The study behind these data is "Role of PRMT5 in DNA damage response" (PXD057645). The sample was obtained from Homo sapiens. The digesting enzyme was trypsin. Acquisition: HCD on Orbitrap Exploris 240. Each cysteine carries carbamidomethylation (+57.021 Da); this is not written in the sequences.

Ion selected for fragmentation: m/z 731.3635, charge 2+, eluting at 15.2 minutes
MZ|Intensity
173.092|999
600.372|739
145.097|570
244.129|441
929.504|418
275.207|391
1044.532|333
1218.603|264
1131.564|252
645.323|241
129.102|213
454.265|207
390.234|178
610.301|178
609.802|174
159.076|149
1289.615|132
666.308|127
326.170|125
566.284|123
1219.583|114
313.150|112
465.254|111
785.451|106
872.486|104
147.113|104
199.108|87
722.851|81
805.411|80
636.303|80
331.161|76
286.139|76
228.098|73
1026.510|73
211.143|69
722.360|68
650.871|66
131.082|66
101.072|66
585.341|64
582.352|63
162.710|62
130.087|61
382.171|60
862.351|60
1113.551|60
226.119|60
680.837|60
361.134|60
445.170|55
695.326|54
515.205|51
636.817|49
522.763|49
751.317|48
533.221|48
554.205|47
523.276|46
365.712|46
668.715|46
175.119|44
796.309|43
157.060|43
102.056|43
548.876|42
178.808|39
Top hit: TAASSN[+0.9840]GSGQPLDKK
How sure: 99%
Calculated monoisotopic mass: 1460.7107 Da
Intensity explained: 81%
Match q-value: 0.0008
Species: Homo sapiens
Ion assignments:
147.113 → y1 +K
275.207 → y2 +K
390.234 → y3 +D
600.372 → y5 +PL
785.451 → y7 +GQ
872.486 → y8 +S
929.504 → y9 +G
465.254 → y9++
1044.532 → y10 +N[+0.9840]
522.763 → y10++
1131.564 → y11 +S
566.284 → y11++
1218.603 → y12 +S
609.802 → y12++
645.323 → y13++ +A
680.837 → y14++ +A
173.092 → b2 +TA
244.129 → b3 +A
331.161 → b4 +S
533.221 → b6 +SN[+0.9840]
862.351 → b10
129.102 → y1-H2O
130.087 → y1-NH3
1113.551 → y11-H2O
226.119 → b3-H2O
313.150 → b4-H2O
515.205 → b6-H2O
145.097 → a2
722.360 → parent-H2O++
722.851 → parent-NH3++
131.082 → internal AS-CO
159.076 → internal AS
211.143 → internal PL
326.170 → internal PLD
361.134 → internal ASSN[+0.9840]
454.265 → internal PLDK
101.072 → immonium Q
610.301 → y12++ 13C